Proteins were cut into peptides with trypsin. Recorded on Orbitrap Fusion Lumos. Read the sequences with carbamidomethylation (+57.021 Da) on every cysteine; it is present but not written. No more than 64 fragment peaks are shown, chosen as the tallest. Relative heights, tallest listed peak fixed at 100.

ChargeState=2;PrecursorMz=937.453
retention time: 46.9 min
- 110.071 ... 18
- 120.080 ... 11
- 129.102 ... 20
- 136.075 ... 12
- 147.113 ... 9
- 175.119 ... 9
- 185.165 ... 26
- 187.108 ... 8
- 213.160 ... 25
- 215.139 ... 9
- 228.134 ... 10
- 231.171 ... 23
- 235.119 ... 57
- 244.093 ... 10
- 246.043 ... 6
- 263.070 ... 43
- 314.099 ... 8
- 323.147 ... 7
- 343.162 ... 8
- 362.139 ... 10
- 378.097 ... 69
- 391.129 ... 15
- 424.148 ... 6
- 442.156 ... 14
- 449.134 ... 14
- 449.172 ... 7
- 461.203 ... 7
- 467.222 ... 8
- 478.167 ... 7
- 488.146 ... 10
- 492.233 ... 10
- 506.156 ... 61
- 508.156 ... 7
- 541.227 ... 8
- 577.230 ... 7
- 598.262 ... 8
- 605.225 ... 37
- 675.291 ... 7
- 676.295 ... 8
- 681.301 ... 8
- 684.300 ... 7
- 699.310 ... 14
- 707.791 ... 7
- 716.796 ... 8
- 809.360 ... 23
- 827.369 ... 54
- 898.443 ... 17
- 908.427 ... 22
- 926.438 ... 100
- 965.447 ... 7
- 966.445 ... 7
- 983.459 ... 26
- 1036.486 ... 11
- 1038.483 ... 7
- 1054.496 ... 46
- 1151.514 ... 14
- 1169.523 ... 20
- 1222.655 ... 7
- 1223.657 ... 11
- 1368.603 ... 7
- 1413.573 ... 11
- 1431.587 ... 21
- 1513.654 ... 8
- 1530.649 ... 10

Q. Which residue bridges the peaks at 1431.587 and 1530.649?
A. The residue mass of valine (V) is 99.068, which matches the gap of 99.062.

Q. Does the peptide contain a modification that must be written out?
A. Yes, it is modified: oxidation on M12.

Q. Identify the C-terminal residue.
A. That is leucine or isoleucine (L/I).

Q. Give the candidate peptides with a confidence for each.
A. HPSEFTQVGADM[Oxidation]DVIVL
Probability: 99%

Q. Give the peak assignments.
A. 110.071 (imm. H), 120.080 (imm. F), 213.160 (y2-H2O), 228.134 (internal QV), 231.171 (y2), 235.119 (b2), 244.093 (internal GAD), 263.070 (internal DM[Oxidation]), 343.162 (internal VGAD), 362.139 (internal M[Oxidation]DV), 378.097 (internal DM[Oxidation]D), 391.129 (internal GADM[Oxidation]), 449.134 (internal ADM[Oxidation]D), 461.203 (internal PSEF), 492.233 (b9^2+), 598.262 (b5), 681.301 (b6-H2O), 699.310 (b6), 809.360 (b7-H2O), 827.369 (b7), 898.443 (a8), 908.427 (b8-H2O), 926.438 (b8), 965.447 (b9-H2O), 966.445 (b9-H2O iso1), 983.459 (b9), 1036.486 (b10-H2O), 1054.496 (b10), 1151.514 (b11-H2O), 1169.523 (b11), 1413.573 (b13-H2O), 1431.587 (b13), 1530.649 (b14)